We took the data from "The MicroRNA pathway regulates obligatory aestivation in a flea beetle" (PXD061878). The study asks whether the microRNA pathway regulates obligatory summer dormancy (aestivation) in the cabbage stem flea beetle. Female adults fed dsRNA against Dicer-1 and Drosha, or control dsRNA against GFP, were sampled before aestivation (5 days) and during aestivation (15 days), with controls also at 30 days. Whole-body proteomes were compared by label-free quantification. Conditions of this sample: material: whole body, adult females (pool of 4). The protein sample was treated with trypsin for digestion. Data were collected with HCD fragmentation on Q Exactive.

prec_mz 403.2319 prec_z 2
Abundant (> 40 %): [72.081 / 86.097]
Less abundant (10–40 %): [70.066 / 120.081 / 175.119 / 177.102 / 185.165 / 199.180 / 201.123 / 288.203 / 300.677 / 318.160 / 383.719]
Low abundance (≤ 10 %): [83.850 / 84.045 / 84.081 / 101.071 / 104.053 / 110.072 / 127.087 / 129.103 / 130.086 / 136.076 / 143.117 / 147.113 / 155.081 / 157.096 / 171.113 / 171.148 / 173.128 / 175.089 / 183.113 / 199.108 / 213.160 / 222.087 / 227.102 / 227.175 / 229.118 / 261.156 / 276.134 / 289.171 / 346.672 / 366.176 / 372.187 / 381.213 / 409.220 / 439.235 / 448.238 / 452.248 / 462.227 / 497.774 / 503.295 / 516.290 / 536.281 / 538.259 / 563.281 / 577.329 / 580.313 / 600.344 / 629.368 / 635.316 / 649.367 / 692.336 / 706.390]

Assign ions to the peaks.
147.113 = y1, 261.156 = y2, 536.281 = y4, 649.367 = y5, 706.390 = y6, 157.096 = b2, 130.086 = y1-NH3, 372.187 = y3-NH3, 129.103 = a2, 72.081 = immonium V, 84.045 = immonium Q-NH3, 84.081 = immonium K-NH3, 86.097 = immonium L/I, 101.071 = immonium Q, 120.081 = immonium F

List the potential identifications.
{"VGLFQNK": 0.95}
Probably co-isolated: LGPESFR, charge 2, m/z 403.22; its peaks: 171.113 = b2, 175.119 = y1, 409.220 = y3, 538.259 = y4, 635.316 = y5, 692.336 = y6